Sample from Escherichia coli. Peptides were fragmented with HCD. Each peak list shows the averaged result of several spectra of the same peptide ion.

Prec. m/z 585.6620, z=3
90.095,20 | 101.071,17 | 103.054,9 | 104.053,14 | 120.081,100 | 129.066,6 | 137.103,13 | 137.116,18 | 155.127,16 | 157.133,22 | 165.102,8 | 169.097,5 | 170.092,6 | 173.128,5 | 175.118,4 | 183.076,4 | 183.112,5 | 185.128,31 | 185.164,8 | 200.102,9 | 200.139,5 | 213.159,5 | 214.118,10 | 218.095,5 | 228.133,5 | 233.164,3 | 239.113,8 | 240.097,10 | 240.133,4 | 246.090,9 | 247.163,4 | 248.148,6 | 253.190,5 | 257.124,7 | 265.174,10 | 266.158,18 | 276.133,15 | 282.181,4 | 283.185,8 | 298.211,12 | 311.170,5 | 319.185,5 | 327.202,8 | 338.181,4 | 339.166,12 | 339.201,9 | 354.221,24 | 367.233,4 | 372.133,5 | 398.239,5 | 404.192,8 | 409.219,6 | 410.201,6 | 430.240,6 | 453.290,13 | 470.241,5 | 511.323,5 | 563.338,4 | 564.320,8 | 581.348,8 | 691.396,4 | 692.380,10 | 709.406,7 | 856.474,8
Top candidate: IAIVNMGSLFQQVAQK[+8.0142]
Confidence: 99%
Chemical formula: C72[13C]6H131N19[15N]2O22S
Matched intensity: 69%
Bonds covered: 10 of 15
Protein's organism: Escherichia coli
Order not fixed by the main ion series: I1-A2, V4-N5, M6-L9
Peaks accounted for:
90.095,20 = unassigned | 101.071,17 = Imm-Q | 103.054,9 = unassigned | 104.053,14 = Imm-M | 120.081,100 = Imm-F | 129.066,6 = unassigned | 137.103,13 = unassigned | 137.116,18 = y1-H2O | 155.127,16 = y1 | 157.133,22 = a2 | 165.102,8 = unassigned | 169.097,5 = unassigned | 170.092,6 = unassigned | 173.128,5 = unassigned | 175.118,4 = unassigned | 183.076,4 = unassigned | 183.112,5 = unassigned | 185.128,31 = b2 | 185.164,8 = internal-IV-CO | 200.102,9 = internal-AQ | 200.139,5 = internal-QV-CO | 213.159,5 = internal-IV | 214.118,10 = internal-VN | 218.095,5 = internal-NM-CO | 228.133,5 = internal-QV | 233.164,3 = unassigned | 239.113,8 = unassigned | 240.097,10 = unassigned | 240.133,4 = unassigned | 246.090,9 = internal-NM | 247.163,4 = unassigned | 248.148,6 = unassigned | 253.190,5 = unassigned | 257.124,7 = internal-QQ | 265.174,10 = y2-H2O | 266.158,18 = y2-NH3 | 276.133,15 = internal-FQ | 282.181,4 = unassigned | 283.185,8 = y2 | 298.211,12 = b3 | 311.170,5 = unassigned | 319.185,5 = unassigned | 327.202,8 = internal-IVN | 338.181,4 = unassigned | 339.166,12 = unassigned | 339.201,9 = unassigned | 354.221,24 = y3 | 367.233,4 = unassigned | 372.133,5 = unassigned | 398.239,5 = internal-AIVN | 404.192,8 = internal-FQQ | 409.219,6 = unassigned | 410.201,6 = unassigned | 430.240,6 = unassigned | 453.290,13 = y4 | 470.241,5 = unassigned | 511.323,5 = b5 | 563.338,4 = unassigned | 564.320,8 = y5-NH3 | 581.348,8 = y5 | 691.396,4 = unassigned | 692.380,10 = y6-NH3 | 709.406,7 = y6 | 856.474,8 = y7